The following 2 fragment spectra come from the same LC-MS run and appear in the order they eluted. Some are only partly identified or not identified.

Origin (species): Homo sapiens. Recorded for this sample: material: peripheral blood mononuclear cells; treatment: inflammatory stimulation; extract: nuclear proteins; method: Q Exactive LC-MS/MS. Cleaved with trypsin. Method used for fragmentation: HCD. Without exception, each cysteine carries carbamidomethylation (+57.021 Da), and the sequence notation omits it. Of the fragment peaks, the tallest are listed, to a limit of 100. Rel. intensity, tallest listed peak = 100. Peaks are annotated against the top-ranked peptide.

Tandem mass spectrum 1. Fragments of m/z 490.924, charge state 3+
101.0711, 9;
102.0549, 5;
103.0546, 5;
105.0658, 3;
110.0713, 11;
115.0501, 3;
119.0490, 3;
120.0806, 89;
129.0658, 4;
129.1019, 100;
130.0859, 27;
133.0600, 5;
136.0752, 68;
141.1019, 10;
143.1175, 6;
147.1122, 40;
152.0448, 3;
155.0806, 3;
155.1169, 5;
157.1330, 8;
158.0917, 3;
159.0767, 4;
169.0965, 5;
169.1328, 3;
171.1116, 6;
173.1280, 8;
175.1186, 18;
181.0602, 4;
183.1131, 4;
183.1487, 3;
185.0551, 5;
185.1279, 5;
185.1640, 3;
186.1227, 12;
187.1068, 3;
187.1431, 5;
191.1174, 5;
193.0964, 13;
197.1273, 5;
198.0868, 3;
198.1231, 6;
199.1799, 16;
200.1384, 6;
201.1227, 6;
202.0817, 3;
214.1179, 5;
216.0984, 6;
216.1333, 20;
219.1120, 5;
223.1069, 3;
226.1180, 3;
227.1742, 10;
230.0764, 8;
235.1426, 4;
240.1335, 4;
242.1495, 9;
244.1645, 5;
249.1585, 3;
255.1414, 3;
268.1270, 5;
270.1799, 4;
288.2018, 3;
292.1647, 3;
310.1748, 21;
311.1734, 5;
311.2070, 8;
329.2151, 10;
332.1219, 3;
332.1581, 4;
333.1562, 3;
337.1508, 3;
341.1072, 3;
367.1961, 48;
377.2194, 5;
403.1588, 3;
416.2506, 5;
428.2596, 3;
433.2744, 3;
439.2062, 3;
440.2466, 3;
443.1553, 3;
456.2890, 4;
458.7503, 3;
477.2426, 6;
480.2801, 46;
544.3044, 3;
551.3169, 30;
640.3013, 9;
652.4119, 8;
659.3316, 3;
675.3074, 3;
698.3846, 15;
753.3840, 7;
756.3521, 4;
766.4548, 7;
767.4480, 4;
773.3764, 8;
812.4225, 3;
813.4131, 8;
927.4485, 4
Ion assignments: 147.1122 is y1+, 310.1748 is y2+, 367.1961 is y3+, 480.2801 is y4+, 551.3169 is y5+, 698.3846 is y6+, 812.4225 is y7+, 927.4485 is y8+, 216.1333 is b2+, 329.2151 is b3+, 416.2506 is b4+, 544.3044 is b5+, 659.3316 is b6+, 773.3764 is b7+, 129.1019 is y1-H2O+, 130.0859 is y1-NH3+, 292.1647 is y2-H2O+, 198.1231 is b2-H2O+, 311.2070 is b3-H2O+, 756.3521 is b7-NH3+, 143.1175 is internal-LG-CO, 157.1330 is internal-AL-CO, 171.1116 is internal-LG, 173.1280 is internal-LS-CO, 183.1131 is internal-LS-H2O, 185.1279 is internal-AL, 191.1174 is internal-FA-CO, 198.0868 is internal-SQ-H2O, 201.1227 is internal-LS, 202.0817 is internal-N[Deamidated]N-CO, 216.0984 is internal-SQ, 219.1120 is internal-FA, 230.0764 is internal-N[Deamidated]N, 242.1495 is internal-ALG, 333.1562 is internal-NFA, 101.0711 is imm(Q), 120.0806 is imm(F), 136.0752 is imm(Y)
Likeliest peptide: SKLSQN[Deamidated]NFALGYK [moderate, 70%]; else SKLSQNN[Deamidated]FALGYK [very low, 25%]
The peaks do not settle the modification site.
Protein match: Non-selective voltage-gated ion channel VDAC3 (VDAC3, Q9Y277)
Taxon: Homo sapiens
Precursor neutral mass: 1469.750 Da

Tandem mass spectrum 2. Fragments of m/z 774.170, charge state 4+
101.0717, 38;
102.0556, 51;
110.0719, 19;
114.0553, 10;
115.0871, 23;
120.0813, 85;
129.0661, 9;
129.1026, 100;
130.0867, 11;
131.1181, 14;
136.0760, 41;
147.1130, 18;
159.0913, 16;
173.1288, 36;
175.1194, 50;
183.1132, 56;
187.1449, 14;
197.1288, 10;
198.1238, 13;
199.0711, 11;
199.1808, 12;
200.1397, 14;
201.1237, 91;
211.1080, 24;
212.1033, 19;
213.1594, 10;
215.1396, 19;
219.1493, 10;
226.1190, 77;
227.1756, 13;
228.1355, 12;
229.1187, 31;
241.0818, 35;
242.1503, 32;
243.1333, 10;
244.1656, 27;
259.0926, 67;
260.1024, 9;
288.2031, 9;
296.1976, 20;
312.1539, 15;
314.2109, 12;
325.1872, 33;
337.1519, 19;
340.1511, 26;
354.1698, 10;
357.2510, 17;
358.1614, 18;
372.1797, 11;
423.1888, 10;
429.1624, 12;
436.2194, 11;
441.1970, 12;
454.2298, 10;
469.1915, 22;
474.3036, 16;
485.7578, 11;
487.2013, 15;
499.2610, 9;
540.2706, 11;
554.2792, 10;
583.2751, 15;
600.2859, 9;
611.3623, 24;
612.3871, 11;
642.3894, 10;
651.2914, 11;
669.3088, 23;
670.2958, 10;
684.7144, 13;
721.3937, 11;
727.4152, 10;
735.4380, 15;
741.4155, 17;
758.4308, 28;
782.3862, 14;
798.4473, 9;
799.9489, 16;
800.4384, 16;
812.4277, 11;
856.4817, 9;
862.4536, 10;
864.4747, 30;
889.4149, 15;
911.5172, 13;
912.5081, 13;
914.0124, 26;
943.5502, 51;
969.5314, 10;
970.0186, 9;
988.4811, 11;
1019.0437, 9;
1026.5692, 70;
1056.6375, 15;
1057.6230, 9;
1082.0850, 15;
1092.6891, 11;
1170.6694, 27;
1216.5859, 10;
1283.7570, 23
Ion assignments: 175.1194 is y1+, 474.3036 is y4+, 611.3623 is y5+, 758.4308 is y6+, 943.5502 is y8+, 1056.6375 is y9+, 1170.6694 is y10+, 1283.7570 is y11+, 642.3894 is y11++, 735.4380 is y13++, 799.9489 is y14++, 864.4747 is y15++, 914.0124 is y16++, 1026.5692 is y18++, 684.7144 is y18+++, 912.5081 is y24+++, 229.1187 is b2+, 358.1614 is b3+, 487.2013 is b4+, 600.2859 is b5+, 969.5314 is y17-NH3++, 1082.0850 is y19-NH3++, 211.1080 is b2-H2O+, 340.1511 is b3-H2O+, 469.1915 is b4-H2O+, 669.3088 is b6-H2O+, 782.3862 is b7-H2O+, 102.0556 is a1+, 201.1237 is a2+, 198.1238 is internal-QP-CO, 199.1808 is internal-LL-CO, 200.1397 is internal-QV-CO, 213.1594 is internal-VL, 215.1396 is internal-EI-CO, 226.1190 is internal-QP, 227.1756 is internal-LL, 228.1355 is internal-QV, 241.0818 is internal-EE-H2O, 242.1503 is internal-LQ, 243.1333 is internal-EI, 259.0926 is internal-EE, 325.1872 is internal-PQV, 372.1797 is internal-EEI, 454.2298 is internal-PQVE, 583.2751 is internal-PQVEE, 101.0717 is imm(Q), 110.0719 is imm(H), 120.0813 is imm(F)
Likeliest peptide: EVEEISLLQPQVEESVLNLGKFHSIVR with an M+1 precursor [moderate, 80%]; else EVEEISLLQ[Deamidated]PQVEESVLNLGKFHSIVR [very low, 10%]
The extra dalton could be deamidation or an isotope peak.
Protein match: Nucleolar protein 56 (NOP56, O00567)
Taxon: Homo sapiens
Precursor neutral mass: 3092.651 Da (M+1 peak)